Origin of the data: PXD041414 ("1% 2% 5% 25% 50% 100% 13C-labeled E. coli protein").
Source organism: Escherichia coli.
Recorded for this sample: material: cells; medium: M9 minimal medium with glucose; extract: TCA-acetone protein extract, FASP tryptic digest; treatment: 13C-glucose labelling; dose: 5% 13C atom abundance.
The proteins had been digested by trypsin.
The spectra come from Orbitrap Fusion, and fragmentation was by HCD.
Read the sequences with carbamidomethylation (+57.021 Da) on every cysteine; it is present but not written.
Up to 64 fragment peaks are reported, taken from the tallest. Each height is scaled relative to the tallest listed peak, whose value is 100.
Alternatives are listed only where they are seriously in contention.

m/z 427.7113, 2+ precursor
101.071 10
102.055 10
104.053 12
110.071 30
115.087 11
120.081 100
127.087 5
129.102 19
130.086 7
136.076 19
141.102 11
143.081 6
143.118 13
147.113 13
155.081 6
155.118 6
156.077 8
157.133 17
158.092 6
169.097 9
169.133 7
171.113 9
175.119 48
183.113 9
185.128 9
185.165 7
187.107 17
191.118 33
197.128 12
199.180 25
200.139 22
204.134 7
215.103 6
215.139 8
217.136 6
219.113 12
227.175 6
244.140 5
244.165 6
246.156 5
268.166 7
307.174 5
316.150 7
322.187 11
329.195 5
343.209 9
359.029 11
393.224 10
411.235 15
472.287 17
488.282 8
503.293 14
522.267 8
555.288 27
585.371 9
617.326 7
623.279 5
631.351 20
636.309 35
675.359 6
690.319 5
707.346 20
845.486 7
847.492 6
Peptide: FANEFAR
Confidence: confident, 99%
Monoisotopic mass: 853.4083 Da
Share of listed intensity explained: 34%
Bond coverage: 6 of 6
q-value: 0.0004
Source protein: Uncharacterized protein YbjS (ybjS, P75821)
Organism: Escherichia coli
Stretches of unproven order: none
Ions assigned:
175.119: y1+
246.156: y2+
393.224: y3+
522.267: y4+
636.309: y5+
707.346: y6+
219.113: b2+
158.092: y1-NH3+
690.319: y6-NH3+
191.118: a2+
102.055: E immonium
120.081: F immonium